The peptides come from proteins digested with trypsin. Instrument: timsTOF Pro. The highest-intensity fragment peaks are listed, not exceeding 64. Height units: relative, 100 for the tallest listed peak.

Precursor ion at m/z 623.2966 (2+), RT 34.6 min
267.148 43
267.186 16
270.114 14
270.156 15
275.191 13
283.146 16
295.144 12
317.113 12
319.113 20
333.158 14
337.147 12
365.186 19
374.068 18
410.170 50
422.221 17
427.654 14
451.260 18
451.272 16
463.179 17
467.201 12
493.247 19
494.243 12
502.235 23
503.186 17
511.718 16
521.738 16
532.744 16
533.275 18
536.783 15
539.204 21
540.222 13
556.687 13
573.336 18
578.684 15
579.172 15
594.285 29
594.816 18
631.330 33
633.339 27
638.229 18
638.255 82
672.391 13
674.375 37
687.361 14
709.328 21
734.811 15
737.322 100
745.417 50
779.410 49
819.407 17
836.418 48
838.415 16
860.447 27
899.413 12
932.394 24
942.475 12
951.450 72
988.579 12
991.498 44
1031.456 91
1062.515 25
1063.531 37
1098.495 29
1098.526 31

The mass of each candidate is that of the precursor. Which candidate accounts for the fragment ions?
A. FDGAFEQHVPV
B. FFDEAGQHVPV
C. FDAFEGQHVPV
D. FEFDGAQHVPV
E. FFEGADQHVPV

B, sequence FFDEAGQHVPV. Ion matches (b and y): 4 for A, 9 for B, 4 for C, 5 for D and 6 for E.

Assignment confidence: 99%
Fragment assignments: 451.260 [y4], 836.418 [y8], 951.450 [y9], 1098.526 [y10], 295.144 [b2], 410.170 [b3], 539.204 [b4], 932.394 [b8], 1031.456 [b9], 819.407 [y8-NH3], 267.148 [a2], 463.179 [internal FDEA]